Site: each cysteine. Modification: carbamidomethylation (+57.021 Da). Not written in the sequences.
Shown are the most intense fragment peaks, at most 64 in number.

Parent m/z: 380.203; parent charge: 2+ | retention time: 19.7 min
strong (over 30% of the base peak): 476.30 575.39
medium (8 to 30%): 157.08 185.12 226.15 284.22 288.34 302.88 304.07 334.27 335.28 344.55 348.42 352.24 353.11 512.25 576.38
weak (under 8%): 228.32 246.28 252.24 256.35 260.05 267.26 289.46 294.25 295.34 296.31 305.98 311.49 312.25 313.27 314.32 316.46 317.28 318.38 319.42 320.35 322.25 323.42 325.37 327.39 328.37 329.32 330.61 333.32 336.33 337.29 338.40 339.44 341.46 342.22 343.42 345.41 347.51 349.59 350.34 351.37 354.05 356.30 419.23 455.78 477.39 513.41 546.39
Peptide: AIVGDER
Estimated confidence: 95%
Mods: none; Calculated mass: 758.3923 Da; Bonds covered: 3 of 6; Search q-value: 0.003; Neutral mass: 758.391 Da; Stretches of unproven order: A1-I2, D5-R7
Ions assigned:
| m/z | ion |
|---|---|
| 157.08 | a2+ or y1-H2O+ |
| 185.12 | b2+ |
| 284.22 | b3+ |
| 288.34 | y5++ |
| 419.23 | y3+ |
| 476.30 | y4+ |
| 477.39 | y4+ iso1 |
| 575.39 | y5+ |
| 576.38 | y5+ iso1 |

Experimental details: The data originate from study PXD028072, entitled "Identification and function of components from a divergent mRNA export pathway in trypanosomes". The sample material stems from Trypanosoma cruzi Dm28c. Cleavage enzyme: trypsin. What were the spectra measured on? LTQ Orbitrap XL ETD. Low-resolution MS/MS; allow 0.5 m/z on fragment masses.